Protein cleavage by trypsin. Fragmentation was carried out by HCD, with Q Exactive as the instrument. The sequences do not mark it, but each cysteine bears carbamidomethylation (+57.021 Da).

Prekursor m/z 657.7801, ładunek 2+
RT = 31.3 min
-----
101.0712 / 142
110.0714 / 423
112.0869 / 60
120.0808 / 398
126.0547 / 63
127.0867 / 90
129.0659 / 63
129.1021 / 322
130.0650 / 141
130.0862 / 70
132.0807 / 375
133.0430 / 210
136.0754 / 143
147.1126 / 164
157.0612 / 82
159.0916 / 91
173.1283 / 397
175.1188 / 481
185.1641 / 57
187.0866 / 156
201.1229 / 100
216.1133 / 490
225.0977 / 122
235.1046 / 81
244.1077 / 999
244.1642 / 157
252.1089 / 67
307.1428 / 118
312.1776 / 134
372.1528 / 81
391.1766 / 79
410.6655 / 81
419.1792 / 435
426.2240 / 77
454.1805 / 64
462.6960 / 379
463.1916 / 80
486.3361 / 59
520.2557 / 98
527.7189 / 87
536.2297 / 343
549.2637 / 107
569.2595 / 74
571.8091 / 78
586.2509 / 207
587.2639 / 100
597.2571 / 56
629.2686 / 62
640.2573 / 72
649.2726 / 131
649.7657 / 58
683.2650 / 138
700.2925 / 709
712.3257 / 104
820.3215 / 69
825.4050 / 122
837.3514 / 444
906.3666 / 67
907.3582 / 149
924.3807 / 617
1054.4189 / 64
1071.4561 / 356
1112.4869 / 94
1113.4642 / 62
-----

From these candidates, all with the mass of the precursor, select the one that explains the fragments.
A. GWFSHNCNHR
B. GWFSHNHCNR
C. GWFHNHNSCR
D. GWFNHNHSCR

Answer: A
The b and y ion matches total 14 for A, 12 for B, 8 for C and 8 for D.

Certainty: 0.99
Peak annotations: 244.1077 b2, 700.2925 y5, 924.3807 y7, 216.1133 a2, 175.1188 y1, 837.3514 y6, 419.1792 y6^2+, 110.0714 imm H, 120.0808 imm F, 462.6960 y7^2+, 1071.4561 y8, 536.2297 y8^2+, 133.0430 imm C(cam), 586.2509 y4, 907.3582 y7-17, 683.2650 y5-17, 312.1776 y2, 649.2726 parent-17^2+, 225.0977 internal SH, 159.0916 imm W, 527.7189 y8-17^2+, 410.6655 y6-17^2+, 391.1766 b3, 426.2240 y3, 820.3215 y6-17, 252.1089 internal HN, 906.3666 y7-18, 454.1805 y7-17^2+, 1054.4189 y8-17, 629.2686 y9^2+, 112.0869 imm R-17, 597.2571 b5-18